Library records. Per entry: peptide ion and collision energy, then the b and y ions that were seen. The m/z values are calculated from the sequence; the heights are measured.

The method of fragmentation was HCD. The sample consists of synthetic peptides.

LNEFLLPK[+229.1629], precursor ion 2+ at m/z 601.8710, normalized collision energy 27
228.134, 80 (b2)
357.177, 110 (b3)
376.276, 60 (y1)
473.328, 1000 (y2)
504.245, 110 (b4)
586.413, 260 (y3)
617.329, 110 (b5)
699.497, 120 (y4)
730.413, 40 (b6)
846.565, 60 (y5)
975.608, 20 (y6)

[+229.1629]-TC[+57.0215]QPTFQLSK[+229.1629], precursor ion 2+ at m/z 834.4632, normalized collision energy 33
331.218, 380 (b1)
376.276, 450 (y1)
463.308, 550 (y2)
491.249, 460 (b2)
525.313, 50 (y7 2+)
576.392, 370 (y3)
619.307, 1000 (b3)
704.450, 290 (y4)
716.360, 50 (b4)
817.408, 200 (b5)
851.519, 210 (y5)
952.567, 90 (y6)
964.476, 190 (b6)
1049.619, 780 (y7)
1092.535, 240 (b7)
1177.678, 90 (y8)
1205.619, 150 (b8)
1292.651, 70 (b9)
1337.708, 120 (y9)

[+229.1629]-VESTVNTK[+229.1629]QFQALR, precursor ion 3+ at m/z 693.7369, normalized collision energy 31
175.119, 821 (y1)
288.203, 71 (y2)
329.239, 357 (b1)
359.240, 71 (y3)
458.281, 286 (b2)
487.299, 71 (y4)
545.313, 71 (b3)
560.345, 71 (y7 2+)
610.869, 143 (y8 2+)
634.367, 107 (y5)
646.361, 214 (b4)
659.393, 643 (b8 2+)
667.891, 393 (y9 2+)
717.425, 143 (y10 2+)
723.422, 464 (b9 2+)
745.429, 214 (b5)
762.426, 179 (y6)
796.956, 322 (b10 2+)
811.465, 536 (y12 2+)
860.985, 536 (b11 2+)
875.986, 857 (y13 2+)
896.504, 786 (b12 2+)
953.046, 1000 (b13 2+)
1334.774, 107 (y9)

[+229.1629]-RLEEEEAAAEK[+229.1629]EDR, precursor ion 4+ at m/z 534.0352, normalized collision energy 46
175.119, 1000 (y1)
193.639, 200 (b1 2+)
250.181, 20 (b2 2+)
290.146, 420 (y2)
314.703, 210 (b3 2+)
379.224, 210 (b4 2+)
386.271, 70 (b1)
388.727, 100 (y4 2+)
419.188, 80 (y3)
443.745, 380 (b5 2+)
453.248, 60 (y5 2+)
488.767, 140 (y6 2+)
499.355, 20 (b2)
508.267, 740 (b6 2+)
524.285, 160 (y7 2+)
543.785, 470 (b7 2+)
559.804, 170 (y8 2+)
572.317, 30 (b11 3+)
579.304, 260 (b8 2+)
614.822, 90 (b9 2+)
615.332, 100 (b12 3+)
624.325, 80 (y9 2+)
628.398, 50 (b3)
653.674, 30 (b13 3+)
679.344, 60 (b10 2+)
688.846, 40 (y10 2+)
753.368, 20 (y11 2+)
757.441, 60 (b4)
776.446, 10 (y4)
874.431, 30 (y13 2+)
886.483, 70 (b5)
905.489, 10 (y5)
976.526, 20 (y6)
1015.526, 110 (b6)
1047.563, 10 (y7)
1086.563, 50 (b7)
1157.600, 30 (b8)
1228.637, 10 (b9)
1357.680, 20 (b10)

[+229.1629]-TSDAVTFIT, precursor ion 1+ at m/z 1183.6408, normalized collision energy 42
331.218, 80 (b1)
418.250, 50 (b2)
533.277, 1000 (b3)
604.314, 350 (b4)
703.382, 150 (b5)
804.430, 50 (b6)

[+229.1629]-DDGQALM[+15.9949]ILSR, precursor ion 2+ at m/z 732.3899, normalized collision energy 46
175.119, 590 (y1)
262.151, 130 (y2)
345.197, 290 (b1)
375.235, 90 (y3)
460.224, 530 (b2)
488.319, 130 (y4)
517.246, 240 (b3)
560.295, 50 (y10 2+)
645.304, 880 (b4)
716.341, 1000 (b5)
829.425, 340 (b6)
976.461, 10 (b7)

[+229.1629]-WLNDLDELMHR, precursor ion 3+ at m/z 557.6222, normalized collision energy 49
156.593, 50 (y2 2+)
175.119, 890 (y1)
222.113, 30 (y3 2+)
278.655, 10 (y4 2+)
312.178, 310 (y2)
416.250, 1000 (b1)
443.218, 400 (y3)
529.334, 460 (b2)
556.302, 260 (y4)
643.377, 270 (b3)
685.345, 190 (y5)
758.403, 600 (b4)
800.372, 170 (y6)
871.488, 10 (b5)
913.456, 10 (y7)
986.514, 60 (b6)

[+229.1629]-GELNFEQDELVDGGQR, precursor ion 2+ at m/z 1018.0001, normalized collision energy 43
175.119, 280 (y1)
287.192, 140 (b1)
303.178, 30 (y2)
360.199, 40 (y3)
416.234, 470 (b2)
417.220, 1000 (y4)
529.318, 170 (b3)
532.247, 60 (y5)
631.316, 30 (y6)
643.361, 330 (b4)
744.400, 70 (y7)
790.430, 100 (b5)
873.442, 140 (y8)
919.472, 100 (b6)
988.469, 30 (y9)
1047.531, 40 (b7)
1162.558, 110 (b8)
1291.600, 50 (b9)

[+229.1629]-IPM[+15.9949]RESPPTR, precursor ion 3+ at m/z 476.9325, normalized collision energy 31
175.119, 1000 (y1)
235.640, 230 (y4 2+)
276.167, 20 (y2)
279.156, 30 (y5 2+)
343.254, 780 (b1)
372.225, 180 (b4 2+)
373.219, 210 (y3)
421.728, 130 (y7 2+)
436.747, 130 (b5 2+)
470.272, 730 (y4)
480.263, 360 (b6 2+)
543.772, 150 (y9 2+)
557.304, 560 (y5)
577.315, 70 (b8 2+)
587.342, 210 (b3)
627.839, 440 (b9 2+)
686.347, 330 (y6)

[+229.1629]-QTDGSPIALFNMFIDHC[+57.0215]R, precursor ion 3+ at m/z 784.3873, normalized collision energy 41
120.081, 390 (Imm-F)
175.119, 200 (y1)
335.150, 120 (y2)
358.229, 140 (b1)
459.276, 70 (b2)
472.209, 800 (y3)
574.303, 240 (b3)
587.235, 150 (y4)
631.325, 180 (b4)
718.357, 1000 (b5)
847.388, 170 (y6)
928.494, 260 (b7)
978.428, 100 (y7)
999.531, 280 (b8)
1092.471, 130 (y8)
1112.615, 50 (b9)
1239.540, 80 (y9)

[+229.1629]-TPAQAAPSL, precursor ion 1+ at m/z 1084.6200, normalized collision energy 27
316.187, 40 (y3)
331.218, 180 (b1)
387.224, 20 (y4)
499.308, 80 (b3)
627.366, 200 (b4)
698.403, 380 (b5)
754.409, 200 (y8)
769.441, 1000 (b6)
866.493, 20 (b7)
953.525, 40 (b8)